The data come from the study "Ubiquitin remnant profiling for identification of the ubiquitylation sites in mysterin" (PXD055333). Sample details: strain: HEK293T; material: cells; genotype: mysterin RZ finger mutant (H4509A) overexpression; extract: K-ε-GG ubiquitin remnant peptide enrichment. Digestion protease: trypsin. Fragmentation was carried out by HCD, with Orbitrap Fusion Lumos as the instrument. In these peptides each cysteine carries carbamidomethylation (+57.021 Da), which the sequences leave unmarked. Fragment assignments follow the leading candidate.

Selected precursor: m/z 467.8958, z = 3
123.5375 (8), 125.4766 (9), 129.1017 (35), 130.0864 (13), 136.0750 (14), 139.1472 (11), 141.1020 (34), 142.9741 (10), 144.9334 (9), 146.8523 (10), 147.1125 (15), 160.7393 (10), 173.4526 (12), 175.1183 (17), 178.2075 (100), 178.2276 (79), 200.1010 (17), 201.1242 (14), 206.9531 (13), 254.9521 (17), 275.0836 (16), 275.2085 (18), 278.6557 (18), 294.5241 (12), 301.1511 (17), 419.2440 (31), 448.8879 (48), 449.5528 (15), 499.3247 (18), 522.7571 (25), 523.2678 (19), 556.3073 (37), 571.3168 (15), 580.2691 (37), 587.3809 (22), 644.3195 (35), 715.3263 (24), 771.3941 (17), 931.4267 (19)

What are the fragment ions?
175.1183 y1 +R, 419.2440 y3 +LM, 556.3073 y4 +H, 278.6557 y4(2+), 771.3941 y6 +NT, 931.4267 y7 +C, 522.7571 y8(2+) +L, 580.2691 y9(2+) +D

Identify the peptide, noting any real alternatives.
K(gg)DLCNTHLMR (99%)

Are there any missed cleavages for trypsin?
The peptide contains none.

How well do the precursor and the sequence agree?
+0.2 ppm, based on a calculated m/z of 467.8957.

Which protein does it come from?
DNA-dependent protein kinase catalytic subunit (PRKDC, P78527), residues 1361 to 1370.